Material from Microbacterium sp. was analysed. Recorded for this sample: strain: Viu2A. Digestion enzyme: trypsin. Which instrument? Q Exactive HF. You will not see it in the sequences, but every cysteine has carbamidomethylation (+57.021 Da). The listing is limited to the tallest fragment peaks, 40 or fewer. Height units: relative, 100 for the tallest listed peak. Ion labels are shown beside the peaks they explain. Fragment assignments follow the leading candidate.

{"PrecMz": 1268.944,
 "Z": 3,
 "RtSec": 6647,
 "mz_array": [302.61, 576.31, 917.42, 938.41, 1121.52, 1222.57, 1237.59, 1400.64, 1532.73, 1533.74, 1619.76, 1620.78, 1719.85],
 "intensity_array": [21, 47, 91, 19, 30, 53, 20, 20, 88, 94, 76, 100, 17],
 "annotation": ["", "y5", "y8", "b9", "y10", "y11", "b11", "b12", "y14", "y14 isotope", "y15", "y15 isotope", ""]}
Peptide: LVSEDHAADWLYNGETITAVSPNVTGFPEDSINSR, very likely
Modifications: none; Molecular formula: C166H250N44O59; Monoisotopic mass: 3803.7915 Da; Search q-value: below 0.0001; From protein: ABC transporter substrate-binding protein (F6W70_06190, A0AAD3ZZX5); Residues: 460-494